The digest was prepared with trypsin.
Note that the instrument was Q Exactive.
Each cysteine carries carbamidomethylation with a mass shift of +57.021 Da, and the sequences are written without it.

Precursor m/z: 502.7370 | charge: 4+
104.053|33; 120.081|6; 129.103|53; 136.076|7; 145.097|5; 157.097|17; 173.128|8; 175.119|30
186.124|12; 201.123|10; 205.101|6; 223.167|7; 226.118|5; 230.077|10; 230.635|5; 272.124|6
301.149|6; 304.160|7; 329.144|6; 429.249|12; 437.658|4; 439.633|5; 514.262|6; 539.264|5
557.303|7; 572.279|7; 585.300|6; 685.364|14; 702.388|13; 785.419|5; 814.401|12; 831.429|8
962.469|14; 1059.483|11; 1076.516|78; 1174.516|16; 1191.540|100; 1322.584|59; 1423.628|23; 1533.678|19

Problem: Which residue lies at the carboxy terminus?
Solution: R, that is, arginine.

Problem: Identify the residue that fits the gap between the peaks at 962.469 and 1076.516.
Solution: The peaks are 114.047 apart, matching asparagine (N) with residue mass 114.043.

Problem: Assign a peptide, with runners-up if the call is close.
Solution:
#1 GKDGVGATMDNMELERER | 98%

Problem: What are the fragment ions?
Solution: y9 (1191.54) | y8 (1076.52) | y10 (1322.58) | int. GV-CO (129.10) | immonium M (104.05) | y1 (175.12) | y11 (1423.63) | y13-H2O (1533.68) | int. GV (157.10) | y9-NH3 (1174.52) | y5-NH3 (685.36) | y7 (962.47) | y5 (702.39) | y6-NH3 (814.40) | b2 (186.12) | y8-NH3 (1059.48) | int. DN (230.08) | y6 (831.43) | a7 (557.30) | y2 (304.16) | y4-NH3 (572.28) | b6 (514.26) | b3 (301.15) | int. DGV (272.12) | b7 (585.30) | int. DGVG (329.14) | y3++ (230.64)

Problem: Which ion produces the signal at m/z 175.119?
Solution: The peak at m/z 175.119 is y1: the last residue (R), charge 1+.

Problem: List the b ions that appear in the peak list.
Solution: b2, b3, b6 and b7.